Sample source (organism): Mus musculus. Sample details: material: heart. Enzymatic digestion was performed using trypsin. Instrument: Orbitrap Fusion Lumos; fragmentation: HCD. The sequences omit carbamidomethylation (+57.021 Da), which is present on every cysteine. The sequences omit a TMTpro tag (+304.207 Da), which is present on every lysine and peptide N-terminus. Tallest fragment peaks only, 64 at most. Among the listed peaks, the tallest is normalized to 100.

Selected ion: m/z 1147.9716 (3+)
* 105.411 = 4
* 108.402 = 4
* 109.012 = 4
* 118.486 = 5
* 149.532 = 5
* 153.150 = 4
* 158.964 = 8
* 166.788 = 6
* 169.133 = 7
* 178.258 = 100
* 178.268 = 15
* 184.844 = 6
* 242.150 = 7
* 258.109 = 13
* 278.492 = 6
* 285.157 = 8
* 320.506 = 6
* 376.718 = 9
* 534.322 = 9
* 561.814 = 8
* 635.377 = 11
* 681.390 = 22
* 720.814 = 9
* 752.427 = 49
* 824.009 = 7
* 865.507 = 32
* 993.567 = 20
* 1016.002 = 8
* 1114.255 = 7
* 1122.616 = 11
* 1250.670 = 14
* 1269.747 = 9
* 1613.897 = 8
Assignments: b5 at 752.427, b6 at 865.507, b4 at 681.390, b7 at 993.567, b9 at 1250.670, y8^2 at 635.377, b8 at 1122.616, b3 at 534.322, y8 at 1269.747, int. VNA at 285.157
Ranking:
* ASAFALQEQPVVNAVIDDATKEVVYR	0.90
Mods: only the fixed ones | Monoisotopic mass: 3440.8801 Da | Mass error: +3.7 ppm | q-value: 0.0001 | Precursor neutral mass: 3440.893 Da